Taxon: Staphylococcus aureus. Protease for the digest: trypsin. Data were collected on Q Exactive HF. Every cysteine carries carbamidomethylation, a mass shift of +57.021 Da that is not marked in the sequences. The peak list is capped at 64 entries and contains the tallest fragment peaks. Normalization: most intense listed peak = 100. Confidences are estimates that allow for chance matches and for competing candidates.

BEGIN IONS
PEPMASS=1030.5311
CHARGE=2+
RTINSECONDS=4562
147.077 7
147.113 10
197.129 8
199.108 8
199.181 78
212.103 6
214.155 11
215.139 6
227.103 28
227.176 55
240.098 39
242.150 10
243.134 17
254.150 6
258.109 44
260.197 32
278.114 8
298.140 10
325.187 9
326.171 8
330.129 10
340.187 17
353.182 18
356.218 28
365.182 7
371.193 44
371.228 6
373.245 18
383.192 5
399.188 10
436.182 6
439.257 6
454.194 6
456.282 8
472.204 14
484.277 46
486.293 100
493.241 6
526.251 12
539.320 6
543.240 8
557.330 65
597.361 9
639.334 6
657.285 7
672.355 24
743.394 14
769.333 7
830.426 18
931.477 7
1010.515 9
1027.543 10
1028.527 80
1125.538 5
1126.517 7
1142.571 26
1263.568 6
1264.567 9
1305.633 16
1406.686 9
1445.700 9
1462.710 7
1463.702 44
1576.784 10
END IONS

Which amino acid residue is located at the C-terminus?
Residue: lysine (K).

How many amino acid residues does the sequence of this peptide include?
19 amino acid residues.

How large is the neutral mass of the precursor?
2059.048 Da, calculated as (m/z − 1.00728) × 2.

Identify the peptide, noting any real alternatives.
IIEQIGTYNPTSAN(deam)APEIK
Est. probability: 99%

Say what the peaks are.
y1 = 147.113, y2 = 260.197, y4 = 486.293, y5 = 557.330, y6 = 672.355, y7 = 743.394, y8 = 830.426, y9 = 931.477, y10 = 1028.527, y11 = 1142.571, y12 = 1305.633, y13 = 1406.686, y14 = 1463.702, y15 = 1576.784, b2 = 227.176, b3 = 356.218, b4 = 484.277, b5 = 597.361, y3-H2O = 371.228, y5-H2O = 539.320, y10-H2O = 1010.515, y11-NH3 = 1125.538, y14-H2O = 1445.700, a2 = 199.181, a4 = 456.282, internal PT = 199.108, internal NP = 212.103, internal QI-CO = 214.155, internal IE-CO = 215.139, internal PE = 227.103, internal EQ-H2O = 240.098, internal QI = 242.150, internal IE = 243.134, internal EQ = 258.109, internal YN = 278.114, internal APE = 298.140, internal PEI = 340.187, internal IEQ-H2O = 353.182, internal IEQ = 371.193, internal GTYN = 436.182, internal PTSAN(deam) = 472.204, internal PTSAN(deam)A = 543.240

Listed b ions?
b2, b3, b4 and b5.